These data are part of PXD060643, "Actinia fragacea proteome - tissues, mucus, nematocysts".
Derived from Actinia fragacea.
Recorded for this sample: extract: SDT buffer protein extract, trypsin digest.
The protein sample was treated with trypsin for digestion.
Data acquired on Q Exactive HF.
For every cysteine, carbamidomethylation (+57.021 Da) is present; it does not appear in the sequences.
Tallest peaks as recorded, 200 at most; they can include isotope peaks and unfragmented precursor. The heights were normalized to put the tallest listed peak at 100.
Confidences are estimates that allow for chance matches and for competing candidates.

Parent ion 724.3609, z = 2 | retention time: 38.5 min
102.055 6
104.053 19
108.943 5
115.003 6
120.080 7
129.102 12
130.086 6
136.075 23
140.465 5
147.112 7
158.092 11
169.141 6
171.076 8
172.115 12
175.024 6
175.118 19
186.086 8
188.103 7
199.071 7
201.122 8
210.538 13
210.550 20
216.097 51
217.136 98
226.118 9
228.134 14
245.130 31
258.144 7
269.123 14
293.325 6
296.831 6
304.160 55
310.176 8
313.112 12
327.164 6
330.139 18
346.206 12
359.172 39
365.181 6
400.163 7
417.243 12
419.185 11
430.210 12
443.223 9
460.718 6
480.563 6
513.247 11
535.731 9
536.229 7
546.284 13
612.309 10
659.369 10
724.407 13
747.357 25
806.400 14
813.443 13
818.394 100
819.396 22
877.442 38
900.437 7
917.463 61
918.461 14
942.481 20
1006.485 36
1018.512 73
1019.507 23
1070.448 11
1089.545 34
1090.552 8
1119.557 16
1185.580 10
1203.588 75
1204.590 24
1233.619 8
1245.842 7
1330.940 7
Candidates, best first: {"MINATVANTIDER": "secure, 99%"}
PTMs: none | Theoretical neutral mass: 1446.7137 Da | Explained intensity: 60% | Cleavages seen: 9 of 12 | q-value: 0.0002 | Protein match: Fimbrin (LOC116306387, A0A6P8J2J9) | Observed mass: 1446.707 Da | Stretches of unproven order: M1-I2, N8-I10
Labelled peaks: 175.118 = y1 | 304.160 = y2 | 419.185 = y3 | 747.357 = y6 | 818.394 = y7 | 917.463 = y8 | 1018.512 = y9 | 1089.545 = y10 | 1203.588 = y11 | 245.130 = b2 | 359.172 = b3 | 430.210 = b4 | 158.092 = y1-NH3 | 365.181 = y6-H2O²⁺ | 900.437 = y8-NH3 | 1185.580 = y11-H2O | 513.247 = b5-H2O | 612.309 = b6-H2O | 217.136 = a2 | 186.086 = internal NA | 201.122 = internal TV | 228.134 = internal IN | 102.055 = imm(E) | 104.053 = imm(M) | 819.396 = y7+i | 918.461 = y8+i | 1019.507 = y9+i | 1090.552 = y10+i | 1204.590 = y11+i
Probable co-eluting peptide: NTNLEAM(+15.99)LEAAQK, 2+, precursor 724.85. Ions: 147.112 = y1 | 216.097 = b2 | 330.139 = b3 | 346.206 = y3 | 417.243 = y4 | 443.223 = b4 | 546.284 = y5 | 659.369 = y6 | 806.400 = y7 | 877.442 = y8 | 1006.485 = y9 | 1119.557 = y10